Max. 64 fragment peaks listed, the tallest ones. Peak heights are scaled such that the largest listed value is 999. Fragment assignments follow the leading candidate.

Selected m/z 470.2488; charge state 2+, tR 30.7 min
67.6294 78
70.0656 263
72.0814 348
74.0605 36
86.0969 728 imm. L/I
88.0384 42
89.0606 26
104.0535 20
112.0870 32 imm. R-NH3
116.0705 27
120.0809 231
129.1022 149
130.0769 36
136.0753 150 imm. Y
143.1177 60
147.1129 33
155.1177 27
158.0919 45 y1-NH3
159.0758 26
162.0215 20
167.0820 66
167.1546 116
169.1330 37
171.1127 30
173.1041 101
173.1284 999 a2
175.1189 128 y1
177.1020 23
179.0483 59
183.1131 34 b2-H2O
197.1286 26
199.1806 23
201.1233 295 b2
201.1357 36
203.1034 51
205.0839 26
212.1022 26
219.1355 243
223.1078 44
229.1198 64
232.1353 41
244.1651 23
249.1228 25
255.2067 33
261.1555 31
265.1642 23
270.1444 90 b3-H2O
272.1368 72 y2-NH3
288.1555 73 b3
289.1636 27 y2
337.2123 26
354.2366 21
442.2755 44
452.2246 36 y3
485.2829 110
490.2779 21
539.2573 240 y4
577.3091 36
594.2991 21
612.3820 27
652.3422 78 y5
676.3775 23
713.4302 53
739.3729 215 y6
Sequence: SLSISYNR (99%)
Error: +1.0 ppm
Backbone bonds with an ion: 6 of 7
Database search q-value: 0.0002
Measured neutral mass: 938.483 Da
Order not fixed by the main ion series: S1-L2

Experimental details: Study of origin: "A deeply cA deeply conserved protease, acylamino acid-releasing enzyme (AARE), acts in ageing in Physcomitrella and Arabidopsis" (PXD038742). The sample: organism: Physcomitrella patens. Digestion was done with trypsin. Instrument of acquisition: Q Exactive.